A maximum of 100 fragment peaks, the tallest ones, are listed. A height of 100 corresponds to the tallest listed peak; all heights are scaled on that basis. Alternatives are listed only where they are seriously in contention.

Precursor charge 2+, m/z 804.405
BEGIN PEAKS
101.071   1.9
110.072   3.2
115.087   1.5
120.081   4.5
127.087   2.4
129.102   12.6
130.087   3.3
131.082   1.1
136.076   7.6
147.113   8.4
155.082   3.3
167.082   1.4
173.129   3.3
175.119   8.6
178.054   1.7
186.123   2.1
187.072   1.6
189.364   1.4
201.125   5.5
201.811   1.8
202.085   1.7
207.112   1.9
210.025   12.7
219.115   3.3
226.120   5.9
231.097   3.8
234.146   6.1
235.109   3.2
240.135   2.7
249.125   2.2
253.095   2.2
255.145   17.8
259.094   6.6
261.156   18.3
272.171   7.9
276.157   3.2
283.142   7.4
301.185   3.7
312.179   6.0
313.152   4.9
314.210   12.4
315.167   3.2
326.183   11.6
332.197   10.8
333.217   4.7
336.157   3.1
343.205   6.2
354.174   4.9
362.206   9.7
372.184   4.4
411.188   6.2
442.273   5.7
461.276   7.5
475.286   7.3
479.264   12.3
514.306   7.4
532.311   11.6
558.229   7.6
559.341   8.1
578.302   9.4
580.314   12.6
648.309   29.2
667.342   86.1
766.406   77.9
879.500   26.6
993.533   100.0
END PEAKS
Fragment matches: 147.113 = y1 | 261.156 = y2 | 332.197 = y3 | 479.264 = y4 | 580.314 = y5 | 667.342 = y6 | 766.406 = y7 | 879.500 = y8 | 993.533 = y9 | 129.102 = y1-H2O | 130.087 = y1-NH3 | 315.167 = y3-NH3 | 131.082 = a2 | 127.087 = int GP-CO | 155.082 = int GP | 219.115 = int FA | 249.125 = int TF | 313.152 = int PSQ | 336.157 = int STF | 101.071 = imm Q | 120.081 = imm F
Proposed peptide: ASSGPSQNLVSTFANK
Estimated confidence: secure, 99%
Modified residues: none
Formula: C68H110N20O25
Calculated mass: 1606.7951 Da
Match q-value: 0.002
Precursor neutral mass: 1606.795 Da

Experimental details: The sample under study is from Polytomella sp. SAG 198.80. Recorded for this sample: strain: SAG 198.80; material: cells; medium: HAP medium with acetate (1 gC/L); time: exponential growth phase. Proteins were proteolysed with trypsin. Acquisition instrument: Q Exactive HF.